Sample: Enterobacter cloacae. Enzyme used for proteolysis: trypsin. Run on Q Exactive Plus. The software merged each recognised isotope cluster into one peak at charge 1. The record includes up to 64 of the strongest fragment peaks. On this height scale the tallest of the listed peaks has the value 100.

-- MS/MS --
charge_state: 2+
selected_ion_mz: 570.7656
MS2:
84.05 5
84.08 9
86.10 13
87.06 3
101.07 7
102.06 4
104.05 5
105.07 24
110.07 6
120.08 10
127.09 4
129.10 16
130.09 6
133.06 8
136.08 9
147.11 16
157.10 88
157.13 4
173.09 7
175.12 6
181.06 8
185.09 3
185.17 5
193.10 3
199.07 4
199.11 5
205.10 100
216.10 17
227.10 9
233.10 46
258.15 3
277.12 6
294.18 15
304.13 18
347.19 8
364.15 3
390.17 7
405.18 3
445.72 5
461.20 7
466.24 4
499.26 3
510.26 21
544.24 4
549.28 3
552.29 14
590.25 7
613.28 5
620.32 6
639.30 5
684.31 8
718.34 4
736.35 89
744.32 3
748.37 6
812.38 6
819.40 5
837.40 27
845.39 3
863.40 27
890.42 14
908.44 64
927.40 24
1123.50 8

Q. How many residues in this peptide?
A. It contains 10 residues.

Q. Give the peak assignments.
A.
- 205.10: a2
- 736.35: y6
- 908.44: y8
- 233.10: b2
- 837.40: y7
- 510.26: y4
- 304.13: b3
- 147.11: y1
- 129.10: y1-H2O
- 890.42: y8-H2O
- 136.08: immonium Y
- 84.08: immonium K-NH3
- 227.10: int PE
- 347.19: y3
- 390.17: int PEY
- 173.09: int AT
- 590.25: int PEYAE
- 461.20: int PEYA
- 130.09: y1-NH3
- 104.05: immonium M
- 639.30: y5
- 819.40: y7-H2O
- 84.05: immonium E-H2O
- 445.72: y8-H2O++
- 199.11: int TP
- 718.34: y6-H2O
- 102.06: immonium E
- 258.15: y2-H2O
- 405.18: b4
- 364.15: int EYA

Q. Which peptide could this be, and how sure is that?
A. TMATPEYAEK - 99%

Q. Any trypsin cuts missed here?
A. It has none.

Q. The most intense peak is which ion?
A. m/z 205.10: a2, the first 2 residues (TM), charge 1+, minus CO.

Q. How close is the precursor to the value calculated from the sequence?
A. From the calculated m/z, 570.7657, an error of -0.2 ppm follows.

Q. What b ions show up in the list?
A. b2, b3 and b4.